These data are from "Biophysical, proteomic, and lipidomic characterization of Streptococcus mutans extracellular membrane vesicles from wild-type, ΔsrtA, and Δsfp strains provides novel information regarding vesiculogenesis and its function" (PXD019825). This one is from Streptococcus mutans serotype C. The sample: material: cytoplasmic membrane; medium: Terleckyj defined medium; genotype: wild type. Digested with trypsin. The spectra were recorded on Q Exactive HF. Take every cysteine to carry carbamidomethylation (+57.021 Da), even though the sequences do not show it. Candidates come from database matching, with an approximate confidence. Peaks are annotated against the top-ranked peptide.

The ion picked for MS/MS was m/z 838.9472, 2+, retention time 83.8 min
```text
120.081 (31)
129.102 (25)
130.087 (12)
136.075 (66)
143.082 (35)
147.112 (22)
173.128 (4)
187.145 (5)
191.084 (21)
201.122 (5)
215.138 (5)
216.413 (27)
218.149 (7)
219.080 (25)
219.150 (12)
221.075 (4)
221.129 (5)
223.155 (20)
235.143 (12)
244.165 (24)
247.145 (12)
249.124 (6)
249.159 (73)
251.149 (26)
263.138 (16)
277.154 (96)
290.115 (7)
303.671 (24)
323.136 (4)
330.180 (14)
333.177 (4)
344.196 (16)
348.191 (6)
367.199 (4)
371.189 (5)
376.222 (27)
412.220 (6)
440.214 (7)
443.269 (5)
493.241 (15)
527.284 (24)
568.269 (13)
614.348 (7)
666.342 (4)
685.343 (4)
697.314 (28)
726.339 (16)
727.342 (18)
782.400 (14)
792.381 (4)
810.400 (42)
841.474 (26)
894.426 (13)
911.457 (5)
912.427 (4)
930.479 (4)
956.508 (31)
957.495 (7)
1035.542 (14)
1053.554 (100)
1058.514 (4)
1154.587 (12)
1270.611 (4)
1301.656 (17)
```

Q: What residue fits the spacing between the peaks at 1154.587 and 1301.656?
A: With a residue mass of 147.068, phenylalanine (F) matches the gap of 147.069.

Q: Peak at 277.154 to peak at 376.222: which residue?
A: The residue mass of valine (V) is 99.068, which matches the gap of 99.068.

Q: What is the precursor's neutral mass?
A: Mass (neutral) 1675.880 Da, computed as (m/z − 1.00728) × 2.

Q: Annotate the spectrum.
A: 147.112 y1 | 244.165 y2 | 614.348 y5 | 841.474 y8 | 956.508 y9 | 1053.554 y10 | 527.284 y10++ | 1154.587 y11 | 1301.656 y12 | 782.400 y14++ | 277.154 b2 | 376.222 b3 | 129.102 y1-H2O | 130.087 y1-NH3 | 1035.542 y10-H2O | 249.159 a2 | 219.150 VF-CO internal | 221.129 FT-CO internal | 235.143 YV-CO internal | 247.145 VF internal | 249.124 FT internal | 263.138 YV internal | 330.180 VFT-H2O internal | 348.191 VFT internal | 371.189 QEL internal | 440.214 PN[Deamidated]GAV internal | 568.269 PN[Deamidated]GAVQ internal | 120.081 F immonium | 136.075 Y immonium

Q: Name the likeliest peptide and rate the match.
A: IYVFTPN[Deamidated]GAVQELPK
Assignment confidence: confident